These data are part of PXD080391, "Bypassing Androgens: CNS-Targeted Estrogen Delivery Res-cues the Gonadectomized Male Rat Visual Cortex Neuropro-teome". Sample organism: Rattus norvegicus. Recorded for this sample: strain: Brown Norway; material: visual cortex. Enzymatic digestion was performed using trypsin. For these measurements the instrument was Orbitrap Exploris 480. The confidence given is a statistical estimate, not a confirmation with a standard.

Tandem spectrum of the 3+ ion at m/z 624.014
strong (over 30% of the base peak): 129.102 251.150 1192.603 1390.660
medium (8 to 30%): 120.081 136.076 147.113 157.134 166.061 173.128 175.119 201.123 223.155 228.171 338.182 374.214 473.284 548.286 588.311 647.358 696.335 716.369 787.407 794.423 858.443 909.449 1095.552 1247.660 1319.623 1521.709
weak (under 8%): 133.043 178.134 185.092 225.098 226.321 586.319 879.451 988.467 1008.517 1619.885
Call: LHSLVKPSVDFVC[Carbamidomethyl]QLK
ID confidence: near certain
Modified residues: carbamidomethylation on C13 | Backbone bonds with an ion: 11 of 15 | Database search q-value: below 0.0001 | Source protein: Glutathione S-transferase LANCL1 (Lancl1, Q9QX69) | Precursor neutral mass: 1869.020 Da | Residues the ladder does not order: L4-K6, C13-L15
Ions assigned: 120.081: F immonium, 129.102: y(1)-H2O, 133.043: C(cam) immonium, 147.113: y(1), 223.155: a(2), 251.150: b(2), 338.182: b(3), 548.286: y(4), 586.319: y(15)+++, 647.358: y(5), 794.423: y(6), 909.449: y(7), 1008.517: y(8), 1095.552: y(9), 1192.603: y(10), 1619.885: y(14)